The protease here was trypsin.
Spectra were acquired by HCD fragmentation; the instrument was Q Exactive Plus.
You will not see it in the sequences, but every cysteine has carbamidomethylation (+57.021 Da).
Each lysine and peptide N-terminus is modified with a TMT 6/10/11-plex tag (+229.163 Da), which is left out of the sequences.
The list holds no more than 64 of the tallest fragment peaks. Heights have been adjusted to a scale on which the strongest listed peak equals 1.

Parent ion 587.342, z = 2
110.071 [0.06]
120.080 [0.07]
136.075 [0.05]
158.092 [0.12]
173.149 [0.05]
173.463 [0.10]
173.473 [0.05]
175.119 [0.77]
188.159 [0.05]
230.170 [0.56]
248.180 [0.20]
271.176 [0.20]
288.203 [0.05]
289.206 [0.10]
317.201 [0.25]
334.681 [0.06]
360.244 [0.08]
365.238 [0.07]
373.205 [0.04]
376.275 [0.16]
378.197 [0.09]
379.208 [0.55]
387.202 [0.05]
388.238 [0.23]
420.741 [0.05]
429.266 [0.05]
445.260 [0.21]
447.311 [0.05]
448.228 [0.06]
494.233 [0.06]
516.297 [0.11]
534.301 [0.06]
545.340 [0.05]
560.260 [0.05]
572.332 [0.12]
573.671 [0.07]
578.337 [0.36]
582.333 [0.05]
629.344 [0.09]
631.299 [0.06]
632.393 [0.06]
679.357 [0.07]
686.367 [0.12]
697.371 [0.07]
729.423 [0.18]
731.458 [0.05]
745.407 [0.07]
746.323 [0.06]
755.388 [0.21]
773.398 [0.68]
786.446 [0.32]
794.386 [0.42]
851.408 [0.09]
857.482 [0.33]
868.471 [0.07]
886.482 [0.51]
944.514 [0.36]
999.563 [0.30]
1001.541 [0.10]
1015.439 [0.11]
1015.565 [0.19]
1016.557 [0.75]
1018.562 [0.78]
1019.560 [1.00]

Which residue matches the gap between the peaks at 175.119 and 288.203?
Subtraction gives 113.084, which matches the residue mass of leucine or isoleucine (L/I) (113.084).

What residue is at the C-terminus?
Arginine (R).

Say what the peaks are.
175.119 y1
288.203 y2
545.340 y5
729.423 y7
786.446 y8
857.482 y9
317.201 b1
388.238 b2
445.260 b3
629.344 b5
686.367 b6
773.398 b7
886.482 b8
999.563 b9
158.092 y1-NH3
271.176 y2-NH3
755.388 b7-H2O
868.471 b8-H2O
289.206 a1
360.244 a2
745.407 a7
578.337 prec-H2O 2+
230.170 cleaved tag

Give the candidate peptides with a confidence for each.
SAGPSGSILR [very high, 99%]

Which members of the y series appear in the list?
y1, y2, y5, y7, y8 and y9.

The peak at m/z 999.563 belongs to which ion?
The ion observed at m/z 999.563 is b9. It represents the first 9 residues (SAGPSGSIL), charge 1+.

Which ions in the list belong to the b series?
b1, b2, b3, b5, b6, b7, b8 and b9.